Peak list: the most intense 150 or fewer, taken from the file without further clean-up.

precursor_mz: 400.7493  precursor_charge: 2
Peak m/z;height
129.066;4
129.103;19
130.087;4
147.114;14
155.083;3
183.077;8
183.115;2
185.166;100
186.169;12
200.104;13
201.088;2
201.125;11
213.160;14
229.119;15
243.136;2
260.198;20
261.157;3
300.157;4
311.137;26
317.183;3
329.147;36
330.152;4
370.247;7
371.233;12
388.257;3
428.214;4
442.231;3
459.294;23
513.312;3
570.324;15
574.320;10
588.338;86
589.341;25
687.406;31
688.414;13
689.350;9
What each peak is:
y1-H2O: 129.103
y1-NH3: 130.087
y1: 147.114
int. EA-H2O: 183.077
a2: 185.166
a2 13C: 186.169
int. AQ: 200.104
int. EA: 201.088
int. VE-CO: 201.125
b2: 213.160
int. VE: 229.119
y2: 260.198
int. VEA: 300.157
int. EAQ-H2O: 311.137
int. EAQ: 329.147
int. EAQ 13C: 330.152
y3-H2O: 370.247
y3-NH3: 371.233
y3: 388.257
int. VEAQ: 428.214
int. EAQI: 442.231
y4: 459.294
y5-H2O: 570.324
y5: 588.338
y5 13C: 589.341
y6: 687.406
y6 13C: 688.414
What it could be:
* LVEAQIK, 99%
Modified residues: none
Monoisotopic mass: 799.4804 Da
Precursor error: +4.6 ppm
Share of listed intensity explained: 93%
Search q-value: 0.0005
Order not shown by the fragments: none

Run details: Species of origin: Arabidopsis thaliana. Experimental condition: strain: Col-0; genotype: wild type; material: seedlings (cotyledons); treatment: none (no lincomycin); time: 6 days after sowing; extract: soluble protein fraction. Digestion protease: trypsin. Instrument of acquisition: Q Exactive.